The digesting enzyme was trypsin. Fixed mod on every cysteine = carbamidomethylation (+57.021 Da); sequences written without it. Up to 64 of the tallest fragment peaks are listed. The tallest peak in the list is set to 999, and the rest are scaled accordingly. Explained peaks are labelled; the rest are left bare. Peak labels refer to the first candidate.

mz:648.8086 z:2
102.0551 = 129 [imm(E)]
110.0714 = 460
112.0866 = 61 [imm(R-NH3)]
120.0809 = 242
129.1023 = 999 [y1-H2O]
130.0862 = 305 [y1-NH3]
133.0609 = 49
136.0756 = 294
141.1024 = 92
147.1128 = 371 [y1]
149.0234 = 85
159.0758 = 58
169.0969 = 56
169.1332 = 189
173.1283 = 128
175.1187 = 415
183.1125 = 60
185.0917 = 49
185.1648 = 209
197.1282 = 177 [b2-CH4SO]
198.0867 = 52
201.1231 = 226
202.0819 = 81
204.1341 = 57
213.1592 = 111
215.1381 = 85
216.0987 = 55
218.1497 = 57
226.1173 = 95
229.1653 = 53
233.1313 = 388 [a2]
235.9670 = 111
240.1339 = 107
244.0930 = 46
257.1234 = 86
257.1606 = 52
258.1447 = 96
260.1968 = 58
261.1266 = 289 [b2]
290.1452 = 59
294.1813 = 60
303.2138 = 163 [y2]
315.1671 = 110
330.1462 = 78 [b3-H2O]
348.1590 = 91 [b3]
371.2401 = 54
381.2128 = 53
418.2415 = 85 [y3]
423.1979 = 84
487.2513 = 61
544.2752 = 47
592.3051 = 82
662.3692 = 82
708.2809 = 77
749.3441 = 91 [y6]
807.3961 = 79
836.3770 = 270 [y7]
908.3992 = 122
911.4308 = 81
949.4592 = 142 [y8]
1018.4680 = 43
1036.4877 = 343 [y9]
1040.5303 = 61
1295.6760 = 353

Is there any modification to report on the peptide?
Yes. Modification(s): oxidation on M1.

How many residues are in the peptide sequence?
It contains 11 residues.

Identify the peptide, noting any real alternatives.
M[Oxidation]LSLSSEDDRK
How sure: 99%

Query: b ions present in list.
b2 and b3.

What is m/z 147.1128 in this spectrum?
At m/z 147.1128 the ion is y1, which denotes the last residue (K), charge 1+.

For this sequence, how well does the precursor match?
Expected m/z 648.8086; deviation -0.1 ppm.